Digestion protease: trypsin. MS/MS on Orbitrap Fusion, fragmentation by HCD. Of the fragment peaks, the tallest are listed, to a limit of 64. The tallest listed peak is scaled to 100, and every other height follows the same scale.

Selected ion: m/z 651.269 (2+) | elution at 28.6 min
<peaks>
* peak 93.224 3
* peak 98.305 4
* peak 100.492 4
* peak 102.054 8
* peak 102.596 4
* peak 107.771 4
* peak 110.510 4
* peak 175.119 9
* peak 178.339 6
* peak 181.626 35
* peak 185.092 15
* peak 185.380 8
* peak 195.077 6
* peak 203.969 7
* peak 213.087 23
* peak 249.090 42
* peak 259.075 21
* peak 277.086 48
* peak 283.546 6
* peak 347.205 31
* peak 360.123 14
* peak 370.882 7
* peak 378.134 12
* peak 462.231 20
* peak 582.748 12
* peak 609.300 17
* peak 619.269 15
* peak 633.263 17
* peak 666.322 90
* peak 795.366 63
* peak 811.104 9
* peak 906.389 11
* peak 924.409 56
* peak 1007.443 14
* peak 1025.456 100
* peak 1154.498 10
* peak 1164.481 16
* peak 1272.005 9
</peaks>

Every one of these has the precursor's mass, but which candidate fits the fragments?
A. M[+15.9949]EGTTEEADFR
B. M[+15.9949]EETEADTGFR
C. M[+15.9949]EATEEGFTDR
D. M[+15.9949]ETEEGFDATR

M[+15.9949]ETEEGFDATR, option D.

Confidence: very high
Peak annotations: imm. E = 102.054; y1 = 175.119; b2-CH4SO = 213.087; a2 = 249.090; b2-H2O = 259.075; b2 = 277.086; y3 = 347.205; b3-H2O = 360.123; b3 = 378.134; y4 = 462.231; y5 = 609.300; prec-CH4SO^2 = 619.269; y6 = 666.322; y7 = 795.366; y8-H2O = 906.389; y8 = 924.409; y9-H2O = 1007.443; y9 = 1025.456; y10 = 1154.498